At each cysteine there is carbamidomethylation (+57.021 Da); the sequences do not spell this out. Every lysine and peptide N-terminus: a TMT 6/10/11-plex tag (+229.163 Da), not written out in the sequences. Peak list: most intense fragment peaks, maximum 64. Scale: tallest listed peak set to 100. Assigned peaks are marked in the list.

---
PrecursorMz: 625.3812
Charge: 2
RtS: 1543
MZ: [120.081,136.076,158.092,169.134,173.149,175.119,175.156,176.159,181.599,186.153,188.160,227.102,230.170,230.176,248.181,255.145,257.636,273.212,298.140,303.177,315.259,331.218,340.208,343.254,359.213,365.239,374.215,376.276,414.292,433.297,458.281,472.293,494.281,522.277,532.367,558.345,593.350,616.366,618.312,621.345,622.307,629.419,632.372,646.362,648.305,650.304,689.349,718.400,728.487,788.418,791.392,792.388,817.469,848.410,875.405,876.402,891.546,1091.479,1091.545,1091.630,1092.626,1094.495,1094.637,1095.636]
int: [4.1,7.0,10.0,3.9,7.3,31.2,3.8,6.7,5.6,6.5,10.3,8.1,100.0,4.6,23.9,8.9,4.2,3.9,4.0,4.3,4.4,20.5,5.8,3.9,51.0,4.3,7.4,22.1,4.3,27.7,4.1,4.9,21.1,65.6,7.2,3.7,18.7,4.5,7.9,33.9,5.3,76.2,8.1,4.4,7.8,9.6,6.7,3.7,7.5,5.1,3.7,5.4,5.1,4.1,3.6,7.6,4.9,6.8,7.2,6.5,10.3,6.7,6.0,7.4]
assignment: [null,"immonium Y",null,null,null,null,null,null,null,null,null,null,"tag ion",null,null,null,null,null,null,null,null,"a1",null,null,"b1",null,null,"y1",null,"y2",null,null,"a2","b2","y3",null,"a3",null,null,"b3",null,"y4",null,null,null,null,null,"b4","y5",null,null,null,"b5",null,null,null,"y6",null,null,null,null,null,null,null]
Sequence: EYVPVGK
ID confidence: almost certain
Molecular formula: C53[13C]8H98N10[15N]2O15
Monoisotopic mass: 1248.7484 Da
Mass error: -0.4 ppm
Share of listed intensity explained: 59%
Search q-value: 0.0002
From protein: Starch-binding domain-containing protein 1 (Stbd1, Q5FVN1)
Protein positions: 109-115
Protein's organism: Rattus norvegicus
Precursor neutral mass: 1248.748 Da
Residues the ladder does not order: none
Apparently also in the isolation window: CLDAVVSTR, 2+, precursor 625.34. Ions: y1 175.119, b3 618.312, y6 632.372, b4 689.349, b5 788.418

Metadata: Species of origin: Rattus norvegicus. The sample: material: whole brain. enzyme=trypsin. The spectra come from Orbitrap Fusion, and fragmentation was by HCD.